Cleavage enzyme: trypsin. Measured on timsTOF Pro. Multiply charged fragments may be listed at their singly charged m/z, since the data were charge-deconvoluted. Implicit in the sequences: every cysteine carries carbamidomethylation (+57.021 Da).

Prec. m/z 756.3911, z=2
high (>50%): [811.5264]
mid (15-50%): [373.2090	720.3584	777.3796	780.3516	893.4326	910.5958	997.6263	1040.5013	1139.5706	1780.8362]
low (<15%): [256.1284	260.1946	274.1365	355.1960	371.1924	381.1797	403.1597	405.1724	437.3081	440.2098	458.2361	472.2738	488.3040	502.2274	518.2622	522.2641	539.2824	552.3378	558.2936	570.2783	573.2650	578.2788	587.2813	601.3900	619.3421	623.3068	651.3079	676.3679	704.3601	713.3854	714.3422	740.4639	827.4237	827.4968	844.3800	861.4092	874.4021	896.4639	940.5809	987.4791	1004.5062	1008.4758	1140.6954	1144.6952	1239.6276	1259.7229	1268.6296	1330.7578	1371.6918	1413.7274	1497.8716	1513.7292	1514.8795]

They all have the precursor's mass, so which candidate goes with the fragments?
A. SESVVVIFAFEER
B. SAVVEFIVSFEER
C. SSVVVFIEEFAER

It's C: SSVVVFIEEFAER.

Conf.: confident
Peak assignments: 256.1284 b3-H2O, 274.1365 b3, 355.1960 b4-H2O, 373.2090 b4, 472.2738 b5, 522.2641 y4, 619.3421 b6, 651.3079 y5, 704.3601 y12-NH3++, 780.3516 y6, 893.4326 y7, 1040.5013 y8, 1139.5706 y9